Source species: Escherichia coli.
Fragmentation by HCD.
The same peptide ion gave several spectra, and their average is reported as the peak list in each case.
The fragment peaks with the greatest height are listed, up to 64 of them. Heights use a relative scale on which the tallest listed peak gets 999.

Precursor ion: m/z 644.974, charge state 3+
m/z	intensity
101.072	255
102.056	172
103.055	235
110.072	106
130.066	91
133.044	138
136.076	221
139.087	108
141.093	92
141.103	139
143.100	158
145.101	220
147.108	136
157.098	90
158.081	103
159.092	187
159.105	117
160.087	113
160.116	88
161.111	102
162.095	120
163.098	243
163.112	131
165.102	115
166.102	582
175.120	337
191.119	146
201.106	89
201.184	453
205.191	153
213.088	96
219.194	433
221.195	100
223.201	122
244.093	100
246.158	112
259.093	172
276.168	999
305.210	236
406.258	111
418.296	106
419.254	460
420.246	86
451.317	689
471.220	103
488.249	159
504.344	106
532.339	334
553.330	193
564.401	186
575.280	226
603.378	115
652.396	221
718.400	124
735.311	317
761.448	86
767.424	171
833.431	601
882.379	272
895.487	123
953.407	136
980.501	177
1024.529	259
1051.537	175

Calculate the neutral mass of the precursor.
In daltons, 1931.900, from (m/z − 1.00728) × 3.

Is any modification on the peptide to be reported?
Yes. The peptide carries the following: an iTRAQ 8-plex tag on the N-terminus and carbamidomethylation on C9.

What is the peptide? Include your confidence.
[iTRAQ8plex]-NLADDFAFC[Carbamidomethyl]SPDTR
Match confidence: very high

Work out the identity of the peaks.
y1 (175.120), y2 (276.168), y4 (488.249), y5 (575.280), y6 (735.311), y7 (882.379), b1 (419.254), b2 (532.339), b3 (603.378), b4 (718.400), b5 (833.431), b6 (980.501), b7 (1051.537), y4-NH3 (471.220), a2 (504.344), imm(C(cam)) (133.044), whole tag (305.210)

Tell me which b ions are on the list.
b1, b2, b3, b4, b5, b6 and b7.

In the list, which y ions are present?
y1, y2, y4, y5, y6 and y7.

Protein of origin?
HTH-type transcriptional regulator GadW (gadW, P63201), residues 36 to 49.

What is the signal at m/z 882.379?
The peak at m/z 882.379 is assigned to y7, which represents the last 7 residues (FCSPDTR), charge 1+.